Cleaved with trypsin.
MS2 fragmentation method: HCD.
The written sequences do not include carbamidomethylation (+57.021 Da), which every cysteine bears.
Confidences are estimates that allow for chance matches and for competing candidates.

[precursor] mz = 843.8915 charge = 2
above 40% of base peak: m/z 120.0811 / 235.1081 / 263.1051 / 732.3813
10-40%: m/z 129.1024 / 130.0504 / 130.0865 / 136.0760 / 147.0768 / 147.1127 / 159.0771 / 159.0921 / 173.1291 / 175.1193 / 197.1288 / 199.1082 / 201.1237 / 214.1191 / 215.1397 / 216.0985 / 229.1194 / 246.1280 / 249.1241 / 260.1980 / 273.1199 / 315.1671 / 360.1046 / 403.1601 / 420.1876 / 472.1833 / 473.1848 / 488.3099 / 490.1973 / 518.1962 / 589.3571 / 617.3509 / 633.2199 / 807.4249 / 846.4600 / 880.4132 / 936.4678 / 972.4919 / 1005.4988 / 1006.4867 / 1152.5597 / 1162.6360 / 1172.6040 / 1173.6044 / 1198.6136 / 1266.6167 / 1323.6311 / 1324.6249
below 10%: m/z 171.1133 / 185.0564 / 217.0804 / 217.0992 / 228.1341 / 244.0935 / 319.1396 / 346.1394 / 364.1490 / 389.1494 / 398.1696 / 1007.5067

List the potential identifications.
DFTGNFCIDEDILK
Probability correct: 0.99

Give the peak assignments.
147.11 [y(1)] | 260.20 [y(2)] | 488.31 [y(4)] | 617.35 [y(5)] | 732.38 [y(6)] | 1005.50 [y(8)] | 1152.56 [y(9)] | 1266.62 [y(10)] | 1323.63 [y(11)] | 263.11 [b(2)] | 364.15 [b(3)] | 129.10 [y(1)-H2O] | 130.09 [y(1)-NH3] | 346.14 [b(3)-H2O] | 403.16 [b(4)-H2O] | 518.20 [b(5)-NH3] | 235.11 [a(2)] | 159.08 [internal TG] | 201.12 [internal ID-CO] | 229.12 [internal ID] | 249.12 [internal FT] | 273.12 [internal TGN] | 319.14 [internal GNF] | 360.10 [internal DED] | 389.15 [internal CID] | 420.19 [internal FTGN] | 120.08 [imm. F] | 1324.62 [y(11)+i]

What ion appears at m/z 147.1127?
mz=147.1127; ion=y(1); description=the last residue (K), charge 1+

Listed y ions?
y1, y2, y4, y5, y6, y8, y9, y10 and y11.